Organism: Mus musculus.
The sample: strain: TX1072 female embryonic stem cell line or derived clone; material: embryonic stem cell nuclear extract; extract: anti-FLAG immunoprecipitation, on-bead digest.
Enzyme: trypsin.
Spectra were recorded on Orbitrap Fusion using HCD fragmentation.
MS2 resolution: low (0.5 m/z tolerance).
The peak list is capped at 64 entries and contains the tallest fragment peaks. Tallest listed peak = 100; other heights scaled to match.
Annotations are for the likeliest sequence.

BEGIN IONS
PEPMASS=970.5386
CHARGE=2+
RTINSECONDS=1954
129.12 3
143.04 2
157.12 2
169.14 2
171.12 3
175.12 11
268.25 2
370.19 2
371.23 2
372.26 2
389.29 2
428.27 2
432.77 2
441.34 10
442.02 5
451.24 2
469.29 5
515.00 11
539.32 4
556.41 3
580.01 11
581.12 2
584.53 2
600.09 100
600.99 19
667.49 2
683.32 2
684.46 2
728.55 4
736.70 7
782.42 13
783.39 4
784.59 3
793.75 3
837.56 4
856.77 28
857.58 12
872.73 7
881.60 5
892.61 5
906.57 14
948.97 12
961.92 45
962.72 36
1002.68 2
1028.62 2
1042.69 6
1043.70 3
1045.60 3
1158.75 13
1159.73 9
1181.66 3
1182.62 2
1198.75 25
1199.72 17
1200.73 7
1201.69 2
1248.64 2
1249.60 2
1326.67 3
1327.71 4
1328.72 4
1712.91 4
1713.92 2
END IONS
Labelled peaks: y1 +R = 175.12, y4 +PQR = 556.41, y5 +K = 684.46, y8 +TFL = 1045.60, y9 +I = 1158.75, y9++ = 580.01, y12++ +PTD = 736.70, y13++ +N = 793.75, y15++ +AS = 872.73, b3 +VPA = 268.25, b5 +SN = 469.29, b8 +PTD = 782.42, y1-H2O = 157.12, y4-NH3 = 539.32, y8-NH3 = 1028.62, b5-H2O = 451.24, a2 = 169.14, y3-H2O or a5 = 441.34, parent-H2O++ = 961.92, b8 13C = 783.39, y9 13C = 1159.73
Shortlist: {"VPASNPTDITFLKPQRR": 0.99}
PTMs: none
Formula: C86H142N26O25
Calculated mass: 1939.0639 Da
Precursor mass error: -0.7 ppm
Backbone bonds with an ion: 9 of 16
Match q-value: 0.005
Organism: Mus musculus
Neutral mass: 1939.063 Da